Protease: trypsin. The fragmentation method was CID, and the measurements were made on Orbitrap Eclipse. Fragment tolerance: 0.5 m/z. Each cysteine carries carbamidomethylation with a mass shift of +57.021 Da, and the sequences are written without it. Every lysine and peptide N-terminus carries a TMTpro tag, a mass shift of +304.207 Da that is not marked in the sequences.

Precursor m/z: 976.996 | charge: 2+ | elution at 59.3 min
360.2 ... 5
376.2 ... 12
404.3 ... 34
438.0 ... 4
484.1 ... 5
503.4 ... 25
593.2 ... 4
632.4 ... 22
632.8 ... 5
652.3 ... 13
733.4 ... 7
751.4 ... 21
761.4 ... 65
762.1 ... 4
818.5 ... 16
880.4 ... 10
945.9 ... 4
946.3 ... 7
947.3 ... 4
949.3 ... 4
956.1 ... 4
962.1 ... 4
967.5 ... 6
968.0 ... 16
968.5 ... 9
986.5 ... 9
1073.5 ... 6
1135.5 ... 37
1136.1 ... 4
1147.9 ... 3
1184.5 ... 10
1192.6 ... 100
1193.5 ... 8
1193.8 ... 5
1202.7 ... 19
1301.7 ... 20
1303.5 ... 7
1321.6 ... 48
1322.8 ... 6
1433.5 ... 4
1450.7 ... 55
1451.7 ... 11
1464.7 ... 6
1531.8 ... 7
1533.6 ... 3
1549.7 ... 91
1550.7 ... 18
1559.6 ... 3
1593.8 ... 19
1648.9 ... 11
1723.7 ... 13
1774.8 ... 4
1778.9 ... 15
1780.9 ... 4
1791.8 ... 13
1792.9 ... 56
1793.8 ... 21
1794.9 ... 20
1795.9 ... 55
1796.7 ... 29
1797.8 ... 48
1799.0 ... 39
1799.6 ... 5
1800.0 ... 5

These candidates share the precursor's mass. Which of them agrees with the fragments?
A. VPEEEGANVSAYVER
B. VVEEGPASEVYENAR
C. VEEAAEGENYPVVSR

B: VVEEGPASEVYENAR.

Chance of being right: 0.99
Peak labels: 360.2: y3; 376.2: a1; 404.3: b1; 503.4: b2; 632.4: b3; 652.3: y5; 751.4: y6; 761.4: b4; 818.5: b5; 880.4: y7; 949.3: y8-H2O; 967.5: y8; 968.0: p-H2O++; 986.5: b7; 1073.5: b8; 1135.5: y10; 1184.5: b9-H2O; 1192.6: y11; 1193.5: y11 isotope; 1202.7: b9; 1301.7: b10; 1303.5: y12-H2O; 1321.6: y12; 1322.8: y12 isotope; 1450.7: y13; 1451.7: y13 isotope; 1464.7: b11; 1531.8: y14-H2O; 1549.7: y14; 1550.7: y14 isotope; 1593.8: b12; 1778.9: b14